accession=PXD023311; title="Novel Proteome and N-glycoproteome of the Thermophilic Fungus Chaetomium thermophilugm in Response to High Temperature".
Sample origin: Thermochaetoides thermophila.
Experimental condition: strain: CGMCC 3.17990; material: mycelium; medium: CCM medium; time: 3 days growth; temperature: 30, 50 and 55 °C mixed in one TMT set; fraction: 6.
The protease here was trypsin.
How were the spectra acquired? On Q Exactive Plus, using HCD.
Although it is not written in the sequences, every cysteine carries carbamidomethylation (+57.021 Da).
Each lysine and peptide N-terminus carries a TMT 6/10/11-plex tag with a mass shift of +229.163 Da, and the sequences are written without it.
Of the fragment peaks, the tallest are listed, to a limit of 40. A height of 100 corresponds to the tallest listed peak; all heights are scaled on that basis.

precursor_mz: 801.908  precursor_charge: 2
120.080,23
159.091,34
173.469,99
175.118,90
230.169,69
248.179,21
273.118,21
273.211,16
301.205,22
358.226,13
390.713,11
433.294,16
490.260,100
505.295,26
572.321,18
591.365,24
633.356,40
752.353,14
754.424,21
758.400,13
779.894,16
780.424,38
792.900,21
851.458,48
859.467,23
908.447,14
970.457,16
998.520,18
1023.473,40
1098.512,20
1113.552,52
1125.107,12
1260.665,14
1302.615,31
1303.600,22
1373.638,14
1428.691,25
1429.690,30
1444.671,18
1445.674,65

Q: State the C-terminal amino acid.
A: The residue is arginine (R).

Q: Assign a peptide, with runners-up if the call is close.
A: AGFQFAFDTVDR
Estimated confidence: 99%

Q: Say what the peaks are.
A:
175.118: y1
490.260: y4
752.353: y6
970.457: y8
1098.512: y9
1302.615: y11
301.205: b1
358.226: b2
505.295: b3
633.356: b4
780.424: b5
851.458: b6
998.520: b7
1113.552: b8
1428.691: b11
273.118: y2-17
273.211: a1
792.900: p-18^2+
120.080: F immonium
230.169: intact tag
1429.690: b11 M+1
Likely co-fragmented peptide: ASGFCGVDWVDVQYGTGK (3+, m/z 802.07): y2 433.294, y4 591.365, y5 754.424, b7 908.447, b8 1023.473